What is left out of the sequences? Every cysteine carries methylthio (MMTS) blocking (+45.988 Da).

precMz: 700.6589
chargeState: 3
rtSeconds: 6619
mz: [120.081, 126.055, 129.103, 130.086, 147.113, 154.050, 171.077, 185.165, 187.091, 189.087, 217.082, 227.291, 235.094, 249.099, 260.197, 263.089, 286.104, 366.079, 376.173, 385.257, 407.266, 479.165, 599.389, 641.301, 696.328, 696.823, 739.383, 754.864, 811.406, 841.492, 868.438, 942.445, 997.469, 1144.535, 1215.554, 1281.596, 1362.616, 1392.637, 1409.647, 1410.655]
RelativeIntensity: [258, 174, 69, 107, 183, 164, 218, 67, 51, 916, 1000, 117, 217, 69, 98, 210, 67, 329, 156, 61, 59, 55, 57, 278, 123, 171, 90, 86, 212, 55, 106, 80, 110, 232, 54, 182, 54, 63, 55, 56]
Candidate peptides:
1. SECILVQHFEESMNFIK [0.99]
Mods: only the fixed ones
Molecular formula: C92H142N22O28S3
Calculated monoisotopic mass: 2098.9526 Da
Error: +1.1 ppm
Matched intensity: 80%
Cleavages seen: 12 of 16
Neutral mass: 2098.955 Da
Interpreted peaks:
m/z 120.081: imm F
m/z 129.103: y(1)-H2O
m/z 130.086: y(1)-NH3
m/z 147.113: y(1)
m/z 189.087: a(2)
m/z 217.082: b(2)
m/z 235.094: int. CI-CO
m/z 260.197: y(2)
m/z 263.089: int. CI
m/z 366.079: b(3)
m/z 376.173: int. CIL
m/z 407.266: y(3)
m/z 479.165: b(4)
m/z 641.301: y(10)(2+)
m/z 696.328: y(11)-H2O(2+)
m/z 696.823: y(11)-NH3(2+)
m/z 739.383: y(6)
m/z 754.864: y(12)(2+)
m/z 811.406: y(13)(2+)
m/z 942.445: y(15)(2+)
m/z 997.469: y(8)
m/z 1144.535: y(9)
m/z 1281.596: y(10)
m/z 1392.637: y(11)-NH3
m/z 1409.647: y(11)
m/z 1410.655: y(11) 13C

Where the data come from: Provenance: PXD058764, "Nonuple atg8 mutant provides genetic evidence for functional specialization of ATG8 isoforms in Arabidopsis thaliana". The sample was taken from Arabidopsis thaliana. Conditions of this sample: strain: Col-0; material: seedlings, 7-day-old; extract: streptavidin pull-down of biotinylated proteins, on-bead trypsin digest. The digesting enzyme was trypsin. Data were collected with HCD fragmentation on Orbitrap Exploris 480.